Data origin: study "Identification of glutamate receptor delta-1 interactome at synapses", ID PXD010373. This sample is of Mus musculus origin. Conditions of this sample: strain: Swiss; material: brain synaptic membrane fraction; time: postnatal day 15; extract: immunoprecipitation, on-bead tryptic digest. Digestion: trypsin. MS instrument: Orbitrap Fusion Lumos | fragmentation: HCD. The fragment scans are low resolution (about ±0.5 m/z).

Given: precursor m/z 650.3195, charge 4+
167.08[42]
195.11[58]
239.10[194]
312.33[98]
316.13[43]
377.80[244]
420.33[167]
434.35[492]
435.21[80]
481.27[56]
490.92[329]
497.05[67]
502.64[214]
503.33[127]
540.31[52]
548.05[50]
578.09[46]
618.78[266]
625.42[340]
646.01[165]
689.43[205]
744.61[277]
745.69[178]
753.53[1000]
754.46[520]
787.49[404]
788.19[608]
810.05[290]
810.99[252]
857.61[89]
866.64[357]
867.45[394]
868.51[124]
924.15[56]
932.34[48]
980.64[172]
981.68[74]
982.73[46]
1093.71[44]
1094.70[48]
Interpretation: THLRDMIILPEMVGSMVGVYNGK + a calcium ion in place of two protons (+37.947 Da) (site open) (confidence 90%)
Neutral mass: 2597.249 Da
Peak identities:
753.53: y14++
434.35: b7++ or y8++
787.49: y21+++
867.45: y8 or b7
866.64: y16++ or b15++
490.92: b8++
810.05: y15++
377.80: b6++
239.10: b2
980.64: b8
646.01: prec-H2O++++
312.33: b5++
857.61: b15-H2O++ or y16-H2O++
481.27: y4
578.09: b15+++
1093.71: b9